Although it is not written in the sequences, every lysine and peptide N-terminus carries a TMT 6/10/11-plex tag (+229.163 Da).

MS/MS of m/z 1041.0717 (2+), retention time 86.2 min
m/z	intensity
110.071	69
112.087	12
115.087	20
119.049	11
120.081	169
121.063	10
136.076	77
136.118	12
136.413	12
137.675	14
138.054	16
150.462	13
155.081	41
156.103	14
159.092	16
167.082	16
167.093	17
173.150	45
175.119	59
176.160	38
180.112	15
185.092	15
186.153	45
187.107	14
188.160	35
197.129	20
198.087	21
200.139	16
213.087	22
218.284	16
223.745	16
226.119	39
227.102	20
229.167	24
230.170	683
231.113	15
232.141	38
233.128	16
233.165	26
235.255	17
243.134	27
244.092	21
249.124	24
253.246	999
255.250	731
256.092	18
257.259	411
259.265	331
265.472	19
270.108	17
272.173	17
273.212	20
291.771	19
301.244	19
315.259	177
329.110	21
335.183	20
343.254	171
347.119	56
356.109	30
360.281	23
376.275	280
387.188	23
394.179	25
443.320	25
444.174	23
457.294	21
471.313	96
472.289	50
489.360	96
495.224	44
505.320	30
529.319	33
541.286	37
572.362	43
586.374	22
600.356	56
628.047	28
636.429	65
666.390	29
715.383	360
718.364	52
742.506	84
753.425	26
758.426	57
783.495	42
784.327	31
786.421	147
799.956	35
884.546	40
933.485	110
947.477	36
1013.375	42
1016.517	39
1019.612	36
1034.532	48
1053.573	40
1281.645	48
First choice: LQEDAFTYTFFLK, near certain, 99%
Precursor mass error: +0.1 ppm; Matched intensity: 39%; Cleavages seen: 12 of 12; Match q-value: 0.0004; Taxon: Pisum sativum; Order taken from the database: none
Peak annotations: 376.275 [y1], 489.360 [y2], 636.429 [y3], 783.495 [y4], 884.546 [y5], 343.254 [b1], 471.313 [b2], 600.356 [b3], 715.383 [b4], 786.421 [b5], 933.485 [b6], 1034.532 [b7], 1016.517 [b7-H2O], 315.259 [a1], 443.320 [a2], 572.362 [a3], 758.426 [a5], 444.174 [QEDA internal], 120.081 [immonium F], 136.076 [immonium Y], 230.170 [whole tag]

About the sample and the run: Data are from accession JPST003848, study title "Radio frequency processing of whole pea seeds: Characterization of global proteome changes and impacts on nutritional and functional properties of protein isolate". Sample organism: Lathyrus oleraceus subsp. oleraceus. Sample details: material: seed protein isolate. The proteins had been digested by trypsin. Acquisition was done on Q Exactive.